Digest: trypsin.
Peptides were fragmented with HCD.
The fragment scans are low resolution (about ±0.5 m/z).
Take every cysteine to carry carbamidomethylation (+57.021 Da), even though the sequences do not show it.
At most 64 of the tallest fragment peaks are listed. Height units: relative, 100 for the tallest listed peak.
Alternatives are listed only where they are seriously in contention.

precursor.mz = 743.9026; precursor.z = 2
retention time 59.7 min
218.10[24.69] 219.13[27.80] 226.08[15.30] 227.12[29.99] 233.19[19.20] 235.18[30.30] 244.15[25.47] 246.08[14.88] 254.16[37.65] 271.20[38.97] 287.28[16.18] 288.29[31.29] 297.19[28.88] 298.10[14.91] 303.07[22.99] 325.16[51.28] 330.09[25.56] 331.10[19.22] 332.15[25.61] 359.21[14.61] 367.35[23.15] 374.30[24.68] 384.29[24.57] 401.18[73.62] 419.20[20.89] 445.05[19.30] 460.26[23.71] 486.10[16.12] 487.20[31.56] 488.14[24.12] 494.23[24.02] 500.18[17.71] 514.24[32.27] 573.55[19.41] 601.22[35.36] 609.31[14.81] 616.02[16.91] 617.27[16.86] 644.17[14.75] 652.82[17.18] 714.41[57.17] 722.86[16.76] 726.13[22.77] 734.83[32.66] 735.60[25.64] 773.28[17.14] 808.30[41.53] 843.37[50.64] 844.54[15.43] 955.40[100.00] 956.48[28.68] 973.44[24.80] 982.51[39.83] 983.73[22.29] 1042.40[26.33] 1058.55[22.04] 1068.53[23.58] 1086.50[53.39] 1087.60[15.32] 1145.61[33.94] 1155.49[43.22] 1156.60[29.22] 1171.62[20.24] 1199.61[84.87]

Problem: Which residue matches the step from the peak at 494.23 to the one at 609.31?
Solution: Spacing 115.08 -> aspartate (D), residue mass 115.03.

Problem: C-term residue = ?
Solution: Lysine, written K.

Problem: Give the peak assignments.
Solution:
y2 +AK: 218.10
y4 +YL: 494.23
y5 +D: 609.31
y7 +AQ: 808.30
y8 +F: 955.40
y9 +I: 1068.53
y10 +S: 1155.49
b3 +ALF: 332.15
b4 +S: 419.20
b4-H2O: 401.18
b5-H2O: 514.24
parent-H2O^2+: 734.83
y8 M+1: 956.48

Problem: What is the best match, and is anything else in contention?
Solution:
* ALFSIFAQDYLAK (99%)

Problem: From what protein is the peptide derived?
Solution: Spore coat protein I (cotI, O34656), residues 81 to 93.

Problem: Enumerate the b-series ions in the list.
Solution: b3 and b4.